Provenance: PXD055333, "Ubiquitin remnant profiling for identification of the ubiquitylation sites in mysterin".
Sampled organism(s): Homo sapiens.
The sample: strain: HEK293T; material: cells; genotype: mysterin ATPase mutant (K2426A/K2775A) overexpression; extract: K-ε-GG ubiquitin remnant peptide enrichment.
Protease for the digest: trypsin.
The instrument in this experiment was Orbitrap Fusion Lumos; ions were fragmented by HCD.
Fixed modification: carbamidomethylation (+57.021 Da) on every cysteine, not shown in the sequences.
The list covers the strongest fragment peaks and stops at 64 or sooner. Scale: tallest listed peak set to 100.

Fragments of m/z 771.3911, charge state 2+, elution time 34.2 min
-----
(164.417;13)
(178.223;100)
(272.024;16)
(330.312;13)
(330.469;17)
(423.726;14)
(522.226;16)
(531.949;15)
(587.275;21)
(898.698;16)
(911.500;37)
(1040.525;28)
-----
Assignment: MK[GG]QEPVKPEEGR, probability 0.90
Theoretical neutral mass: 1540.7668 Da | Mass error: +0.6 ppm | Explained intensity: 28% | Bond coverage: 3 of 11 | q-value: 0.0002 | Protein: Transforming protein RhoA (RHOA, P61586) | Residues: 134-145 | Order not shown by the fragments: M1-Q3, P5-K7, P8-R12
Annotation: {"587.275": "y_5", "911.500": "y_8", "1040.525": "y_9"}